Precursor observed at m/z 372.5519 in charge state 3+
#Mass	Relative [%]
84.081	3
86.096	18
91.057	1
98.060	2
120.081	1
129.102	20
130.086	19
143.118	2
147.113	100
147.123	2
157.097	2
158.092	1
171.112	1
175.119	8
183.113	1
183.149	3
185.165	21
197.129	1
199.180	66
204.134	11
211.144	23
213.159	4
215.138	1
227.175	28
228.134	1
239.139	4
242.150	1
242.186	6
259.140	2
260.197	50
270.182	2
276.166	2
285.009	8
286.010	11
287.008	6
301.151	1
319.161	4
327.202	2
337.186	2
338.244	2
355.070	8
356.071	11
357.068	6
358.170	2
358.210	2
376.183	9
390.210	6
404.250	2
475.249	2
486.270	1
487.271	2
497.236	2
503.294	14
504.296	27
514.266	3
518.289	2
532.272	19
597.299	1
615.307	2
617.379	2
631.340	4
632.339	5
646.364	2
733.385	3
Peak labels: 147.113 -> y1 +K; 518.289 -> y4 +QDK; 733.385 -> y7 +SAG; 157.097 -> b2 +VG; 270.182 -> b3 +I; 130.086 -> y1-NH3; 129.102 -> a2; 242.186 -> a3; 84.081 -> immonium K-NH3; 86.096 -> immonium L/I
Match: VGIISAGQDKK (confidence 95%)
Chemical formula: C48H86N14O16 | Mass error: -0.7 ppm | Intensity explained: 30% | Cleavages seen: 5 of 10 | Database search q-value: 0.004

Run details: Conditions of this sample: organism: Saccharomyces cerevisiae. enzyme=trypsin. Precursors were fragmented using HCD.